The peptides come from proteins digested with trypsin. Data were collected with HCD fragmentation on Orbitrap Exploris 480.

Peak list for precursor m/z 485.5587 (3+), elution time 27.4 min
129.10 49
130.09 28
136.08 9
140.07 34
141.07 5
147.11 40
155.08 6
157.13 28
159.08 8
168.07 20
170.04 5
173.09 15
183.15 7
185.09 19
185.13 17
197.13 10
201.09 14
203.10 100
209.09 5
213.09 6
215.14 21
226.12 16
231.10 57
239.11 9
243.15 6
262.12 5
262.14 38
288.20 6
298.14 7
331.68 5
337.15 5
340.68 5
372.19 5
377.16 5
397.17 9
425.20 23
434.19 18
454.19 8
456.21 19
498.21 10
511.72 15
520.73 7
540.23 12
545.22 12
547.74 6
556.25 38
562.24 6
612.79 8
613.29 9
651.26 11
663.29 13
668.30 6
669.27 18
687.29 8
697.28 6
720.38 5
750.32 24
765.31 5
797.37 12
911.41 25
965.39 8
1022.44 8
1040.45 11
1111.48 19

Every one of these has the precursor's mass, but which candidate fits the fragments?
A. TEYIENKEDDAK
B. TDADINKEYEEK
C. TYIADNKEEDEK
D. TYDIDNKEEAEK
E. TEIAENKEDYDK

Option E. Matched ions (b and y): 4 for A, 2 for B, 1 for C, 1 for D and 14 for E.

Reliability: confident, 99%
Peak identities:
- 203.10: a2
- 231.10: b2
- 129.10: y1-18
- 147.11: y1
- 262.14: y2
- 556.25: y9^2+
- 157.13: int IA-28
- 130.09: y1-17
- 911.41: y7
- 425.20: y3
- 1111.48: y9
- 456.21: y7^2+
- 669.27: y5
- 185.13: int IA
- 173.09: int AE-28
- 511.72: y8-18^2+
- 201.09: int AE
- 540.23: y4
- 797.37: y6
- 651.26: y5-18
- 1040.45: y8
- 613.29: y10^2+ iso1
- 136.08: immonium Y
- 1022.44: y8-18
- 612.79: y10^2+
- 520.73: y8^2+
- 547.74: y9-17^2+
- 213.09: b2-18
- 243.15: int NK
- 372.19: int ENK